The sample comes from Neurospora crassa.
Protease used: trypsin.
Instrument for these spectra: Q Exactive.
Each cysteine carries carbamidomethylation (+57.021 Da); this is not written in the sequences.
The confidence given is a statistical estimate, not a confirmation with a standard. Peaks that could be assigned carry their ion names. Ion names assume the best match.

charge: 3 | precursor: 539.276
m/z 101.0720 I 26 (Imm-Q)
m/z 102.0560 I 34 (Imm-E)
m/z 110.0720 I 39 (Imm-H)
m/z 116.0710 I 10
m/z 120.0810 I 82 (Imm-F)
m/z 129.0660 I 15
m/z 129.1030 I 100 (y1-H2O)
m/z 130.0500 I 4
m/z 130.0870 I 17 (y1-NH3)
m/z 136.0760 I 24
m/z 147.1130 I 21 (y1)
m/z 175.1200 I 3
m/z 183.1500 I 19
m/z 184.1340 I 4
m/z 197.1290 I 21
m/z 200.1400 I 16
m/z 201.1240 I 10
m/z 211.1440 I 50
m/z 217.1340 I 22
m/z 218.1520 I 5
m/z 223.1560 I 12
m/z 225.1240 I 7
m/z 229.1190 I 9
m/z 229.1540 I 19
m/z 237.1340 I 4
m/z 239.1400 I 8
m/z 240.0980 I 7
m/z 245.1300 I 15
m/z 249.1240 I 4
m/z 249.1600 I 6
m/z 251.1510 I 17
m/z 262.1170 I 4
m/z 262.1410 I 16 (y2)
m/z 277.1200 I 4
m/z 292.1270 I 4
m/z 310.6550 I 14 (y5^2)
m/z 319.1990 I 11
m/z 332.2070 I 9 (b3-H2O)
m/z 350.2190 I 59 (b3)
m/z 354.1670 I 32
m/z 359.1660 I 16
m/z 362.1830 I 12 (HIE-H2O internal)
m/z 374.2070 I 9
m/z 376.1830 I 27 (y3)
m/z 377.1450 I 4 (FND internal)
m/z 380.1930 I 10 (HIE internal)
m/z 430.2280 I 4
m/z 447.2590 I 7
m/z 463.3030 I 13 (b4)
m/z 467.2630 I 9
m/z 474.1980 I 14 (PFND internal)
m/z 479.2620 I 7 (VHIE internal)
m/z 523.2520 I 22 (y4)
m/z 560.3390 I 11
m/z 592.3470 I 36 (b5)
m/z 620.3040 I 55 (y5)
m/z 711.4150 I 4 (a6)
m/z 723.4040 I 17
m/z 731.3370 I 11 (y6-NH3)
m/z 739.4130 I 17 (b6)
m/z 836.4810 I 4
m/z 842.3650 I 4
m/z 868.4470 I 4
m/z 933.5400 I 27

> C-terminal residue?
It is lysine (K).

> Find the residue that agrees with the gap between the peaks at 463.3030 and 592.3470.
The separation is 129.0440, consistent with glutamate (E) at residue mass 129.0426.

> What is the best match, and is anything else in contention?
LVHIEFEQPFNDK (prob. 0.99)